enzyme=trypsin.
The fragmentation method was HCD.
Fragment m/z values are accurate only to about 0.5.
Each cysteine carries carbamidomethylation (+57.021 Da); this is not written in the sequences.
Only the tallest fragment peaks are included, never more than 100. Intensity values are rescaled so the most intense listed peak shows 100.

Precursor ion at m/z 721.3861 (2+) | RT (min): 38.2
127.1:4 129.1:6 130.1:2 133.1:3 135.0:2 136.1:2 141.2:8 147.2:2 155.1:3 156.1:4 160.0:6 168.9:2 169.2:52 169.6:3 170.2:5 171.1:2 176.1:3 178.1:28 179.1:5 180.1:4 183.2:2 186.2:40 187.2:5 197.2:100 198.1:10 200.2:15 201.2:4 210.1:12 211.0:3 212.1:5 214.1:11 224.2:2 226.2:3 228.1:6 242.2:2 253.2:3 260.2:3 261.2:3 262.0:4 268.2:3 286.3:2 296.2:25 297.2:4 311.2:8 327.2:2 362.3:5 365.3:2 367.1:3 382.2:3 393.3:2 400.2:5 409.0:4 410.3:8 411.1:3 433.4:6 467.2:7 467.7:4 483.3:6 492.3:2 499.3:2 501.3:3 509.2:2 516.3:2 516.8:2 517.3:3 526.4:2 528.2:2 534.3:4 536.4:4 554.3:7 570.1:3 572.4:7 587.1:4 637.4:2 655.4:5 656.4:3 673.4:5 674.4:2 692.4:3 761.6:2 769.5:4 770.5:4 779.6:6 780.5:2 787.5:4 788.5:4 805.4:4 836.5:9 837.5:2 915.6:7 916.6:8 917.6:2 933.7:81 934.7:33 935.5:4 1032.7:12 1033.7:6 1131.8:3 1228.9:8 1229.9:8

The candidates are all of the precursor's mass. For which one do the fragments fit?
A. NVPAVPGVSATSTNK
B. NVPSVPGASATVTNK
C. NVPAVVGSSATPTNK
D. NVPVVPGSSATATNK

The answer is D. Matched b and y ions per candidate: 8 for A, 7 for B, 10 for C and 18 for D.

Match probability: 0.99
What each peak is: 197.2: b2-NH3, 933.7: y10, 186.2: a2, 934.7: y10 M+1, 1032.7: y11, 214.1: b2, 836.5: y9, 1228.9: y13, 916.6: y10-NH3, 1229.9: y13 M+1, 311.2: b3, 410.3: b4, 915.6: y10-H2O, 1033.7: y11 M+1, 433.4: y4, 779.6: y8, 362.3: y3, 534.3: y5, 261.2: y2, 692.4: y7, 1131.8: y12, 411.1: b4 M+1, 147.2: y1, 780.5: y8 M+1, 917.6: y10-NH3 M+1, 393.3: b4-NH3, 761.6: y8-H2O